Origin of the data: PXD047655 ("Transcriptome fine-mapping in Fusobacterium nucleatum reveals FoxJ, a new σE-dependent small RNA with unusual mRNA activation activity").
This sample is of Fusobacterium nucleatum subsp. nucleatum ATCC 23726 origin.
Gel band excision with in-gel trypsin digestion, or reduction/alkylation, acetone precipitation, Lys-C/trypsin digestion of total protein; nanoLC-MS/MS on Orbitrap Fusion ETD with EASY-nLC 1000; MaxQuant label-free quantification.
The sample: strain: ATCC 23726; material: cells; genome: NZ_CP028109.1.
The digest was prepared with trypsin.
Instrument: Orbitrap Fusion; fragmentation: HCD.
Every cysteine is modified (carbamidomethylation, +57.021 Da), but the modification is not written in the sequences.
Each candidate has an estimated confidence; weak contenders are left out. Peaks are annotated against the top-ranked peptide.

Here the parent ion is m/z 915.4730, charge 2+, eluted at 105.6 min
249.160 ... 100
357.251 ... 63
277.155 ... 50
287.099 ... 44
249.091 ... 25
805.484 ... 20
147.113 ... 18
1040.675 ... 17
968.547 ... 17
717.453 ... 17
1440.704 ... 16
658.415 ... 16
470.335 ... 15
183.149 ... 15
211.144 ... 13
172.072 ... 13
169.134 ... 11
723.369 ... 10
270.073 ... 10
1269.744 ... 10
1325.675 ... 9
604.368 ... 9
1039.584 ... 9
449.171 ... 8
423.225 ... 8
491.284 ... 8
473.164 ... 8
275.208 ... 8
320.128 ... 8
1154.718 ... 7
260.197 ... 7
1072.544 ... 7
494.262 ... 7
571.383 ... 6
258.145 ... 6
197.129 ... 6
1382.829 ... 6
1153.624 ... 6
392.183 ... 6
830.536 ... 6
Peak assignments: 147.113 y1 +K, 260.197 y2 +I, 357.251 y3 +P, 470.335 y4 +L, 571.383 y5 +T, 658.415 y6 +S, 805.484 y7 +F, 968.547 y8 +Y, 1039.584 y9 +A, 1153.624 y10 +N, 1325.675 y12 +GD, 1440.704 y13 +D, 277.155 b2 +IY, 249.160 a2, 183.149 internal LP-CO, 211.144 internal LP, 392.183 internal YLD
ID: IYLDGDNAYFSTLPIK - very strong
Chemical formula: C86H128N18O26 | Monoisotopic mass: 1828.9247 Da | Mass error: +3.7 ppm | Share of listed intensity explained: 60% | Protein's organism: Fusobacterium nucleatum | Precursor neutral mass: 1828.931 Da | Residues the ladder does not order: I1-Y2, G5-D6
Probably mixed in: GNDLPVSAFLGREDGTFENGTAAFEK (3+), giving 172.072 b2, 287.099 b3, 423.225 y3, 494.262 y4, 723.369 y7